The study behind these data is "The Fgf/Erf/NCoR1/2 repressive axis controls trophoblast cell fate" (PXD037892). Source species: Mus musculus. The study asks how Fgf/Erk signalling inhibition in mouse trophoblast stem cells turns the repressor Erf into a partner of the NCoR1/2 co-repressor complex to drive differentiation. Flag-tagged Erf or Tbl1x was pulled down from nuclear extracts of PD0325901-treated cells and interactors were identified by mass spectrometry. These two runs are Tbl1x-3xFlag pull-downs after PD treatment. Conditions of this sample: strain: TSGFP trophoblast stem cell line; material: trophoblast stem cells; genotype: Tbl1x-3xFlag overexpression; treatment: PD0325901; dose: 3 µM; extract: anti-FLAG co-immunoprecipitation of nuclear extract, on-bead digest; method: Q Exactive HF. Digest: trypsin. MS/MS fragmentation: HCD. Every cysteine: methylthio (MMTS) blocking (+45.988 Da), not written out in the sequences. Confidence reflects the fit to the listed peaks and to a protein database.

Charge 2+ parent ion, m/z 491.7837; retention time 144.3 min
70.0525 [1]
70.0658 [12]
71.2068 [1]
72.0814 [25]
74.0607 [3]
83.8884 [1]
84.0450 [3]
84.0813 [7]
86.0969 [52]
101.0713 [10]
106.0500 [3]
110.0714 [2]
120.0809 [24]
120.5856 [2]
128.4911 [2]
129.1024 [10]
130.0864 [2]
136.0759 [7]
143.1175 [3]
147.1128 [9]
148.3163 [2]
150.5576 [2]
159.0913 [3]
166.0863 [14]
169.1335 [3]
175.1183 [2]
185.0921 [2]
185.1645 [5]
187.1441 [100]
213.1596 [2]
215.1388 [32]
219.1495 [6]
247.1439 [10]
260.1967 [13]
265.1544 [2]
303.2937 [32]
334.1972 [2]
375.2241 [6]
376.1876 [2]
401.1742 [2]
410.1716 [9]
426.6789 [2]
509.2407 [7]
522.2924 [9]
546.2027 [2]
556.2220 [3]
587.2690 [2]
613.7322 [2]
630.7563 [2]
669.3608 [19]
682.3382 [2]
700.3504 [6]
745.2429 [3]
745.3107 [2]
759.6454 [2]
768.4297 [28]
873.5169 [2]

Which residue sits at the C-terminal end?
Lysine, K.

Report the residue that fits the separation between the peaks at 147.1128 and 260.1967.
The gap equals 113.0839 and corresponds to leucine or isoleucine (L/I), which has a residue mass of 113.0841.

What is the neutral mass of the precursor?
Taking the proton mass 1.00728 off the m/z and then multiplying by 2 gives 981.553 Da.

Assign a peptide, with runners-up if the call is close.
1. TLVFFDLK, near certain

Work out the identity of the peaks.
187.1441 [a(2)]; 86.0969 [imm L/I]; 215.1388 [b(2)]; 768.4297 [y(6)]; 72.0814 [imm V]; 120.0809 [imm F]; 669.3608 [y(5)]; 260.1967 [y(2)]; 247.1439 [internal VF]; 129.1024 [y(1)-H2O]; 147.1128 [y(1)]; 522.2924 [y(4)]; 410.1716 [internal FFD]; 509.2407 [internal VFFD]; 84.0813 [imm K-NH3]; 219.1495 [internal VF-CO]; 375.2241 [y(3)]; 185.1645 [internal LV-CO]; 74.0607 [a(1)]; 213.1596 [internal LV]; 130.0864 [y(1)-NH3]; 376.1876 [internal FDL]

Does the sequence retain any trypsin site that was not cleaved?
No site was missed.

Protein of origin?
Protein PML (Pml, Q60953), residues 619 to 626.

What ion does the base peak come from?
m/z 187.1441 is identified as a(2), representing the first 2 residues (TL), charge 1+, minus CO.

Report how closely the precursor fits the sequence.
From the calculated m/z, 491.7840, an error of -0.7 ppm follows.